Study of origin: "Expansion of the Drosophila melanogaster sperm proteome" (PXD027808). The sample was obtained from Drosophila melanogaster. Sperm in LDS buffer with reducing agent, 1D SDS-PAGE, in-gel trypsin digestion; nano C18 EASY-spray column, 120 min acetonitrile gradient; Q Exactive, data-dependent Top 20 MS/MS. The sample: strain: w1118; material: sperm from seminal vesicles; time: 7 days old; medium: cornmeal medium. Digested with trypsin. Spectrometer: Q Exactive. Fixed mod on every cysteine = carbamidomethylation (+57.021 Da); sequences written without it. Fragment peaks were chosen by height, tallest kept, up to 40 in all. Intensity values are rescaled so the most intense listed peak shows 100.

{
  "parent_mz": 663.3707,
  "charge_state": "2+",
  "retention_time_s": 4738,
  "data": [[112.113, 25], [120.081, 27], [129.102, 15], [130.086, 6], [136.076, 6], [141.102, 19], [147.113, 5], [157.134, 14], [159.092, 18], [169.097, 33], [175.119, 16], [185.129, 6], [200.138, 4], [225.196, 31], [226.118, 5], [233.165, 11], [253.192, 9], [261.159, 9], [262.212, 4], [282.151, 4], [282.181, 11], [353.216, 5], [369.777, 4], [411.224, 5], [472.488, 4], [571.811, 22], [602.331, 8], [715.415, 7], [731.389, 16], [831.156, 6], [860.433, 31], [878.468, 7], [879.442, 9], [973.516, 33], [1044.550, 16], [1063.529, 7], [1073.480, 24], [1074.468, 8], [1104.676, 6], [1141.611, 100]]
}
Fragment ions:
y11 1141.611
y9 973.516
int. PA 169.097
y8 860.433
int. PA-CO 141.102
y7 731.389
y10 1044.550
y1-H2O 129.102
a2 157.134
b3 282.181
y1-NH3 130.086
b2 185.129
b4 353.216
int. PALE 411.224
y1 147.113
First choice: ALPALEEAEAALK
Confidence in the match: confident, 99%
Not ruled out: none close
Calculated mass: 1324.7238 Da; Precursor error: +2.3 ppm; Share of listed intensity explained: 53%; Bonds covered: 6 of 12; Protein: Male fertility factor kl3 (kl-3, A8Y5B7); Position in protein: 3250-3262; Protein's organism: Drosophila melanogaster